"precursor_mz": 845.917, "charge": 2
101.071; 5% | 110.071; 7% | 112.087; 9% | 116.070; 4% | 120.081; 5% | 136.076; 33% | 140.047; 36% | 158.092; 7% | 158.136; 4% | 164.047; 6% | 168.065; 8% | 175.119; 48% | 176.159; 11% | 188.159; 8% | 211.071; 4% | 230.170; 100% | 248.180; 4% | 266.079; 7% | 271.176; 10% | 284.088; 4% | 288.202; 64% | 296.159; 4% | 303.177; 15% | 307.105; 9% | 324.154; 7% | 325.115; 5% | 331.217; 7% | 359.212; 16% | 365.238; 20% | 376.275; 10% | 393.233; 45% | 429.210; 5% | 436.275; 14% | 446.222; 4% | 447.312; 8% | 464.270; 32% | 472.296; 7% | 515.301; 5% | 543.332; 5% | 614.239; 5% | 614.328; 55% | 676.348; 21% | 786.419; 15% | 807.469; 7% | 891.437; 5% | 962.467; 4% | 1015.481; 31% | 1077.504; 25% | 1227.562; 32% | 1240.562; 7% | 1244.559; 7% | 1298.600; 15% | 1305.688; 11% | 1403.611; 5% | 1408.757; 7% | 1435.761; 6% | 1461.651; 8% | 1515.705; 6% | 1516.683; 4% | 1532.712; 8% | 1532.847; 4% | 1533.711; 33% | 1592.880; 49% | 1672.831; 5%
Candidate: (+229.16)-YAPDSQADYYIR - very strong
Modifications: a TMT 6/10/11-plex tag on the N-terminus | Molecular formula: C74[13C]4H112N17[15N]O24 | Intensity explained: 60% | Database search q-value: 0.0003 | Organism: Nematostella vectensis | Measured neutral mass: 1689.819 Da | Order not fixed by the main ion series: P3-D4, S5-Q6
Peak labels: {"Q immonium": 101.071, "R-17 immonium": 112.087, "Y immonium": 136.076, "y1-17": 158.092, "y1": 175.119, "tag ion": 230.170, "y2-17": 271.176, "y2": 288.202, "a1": 365.238, "b1": 393.233, "a2": 436.275, "b2": 464.270, "int(PDSQAD)": 614.239, "y4": 614.328, "b4": 676.348, "b6": 891.437, "b7": 962.467, "y8": 1015.481, "b8": 1077.504, "y10": 1227.562, "b9": 1240.562, "y11": 1298.600}

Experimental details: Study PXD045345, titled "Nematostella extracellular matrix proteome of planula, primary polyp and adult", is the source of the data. Species of origin: Nematostella vectensis. Conditions of this sample: material: decellularized mesoglea (extracellular matrix). Digestion was done with trypsin. For these measurements the instrument was Q Exactive.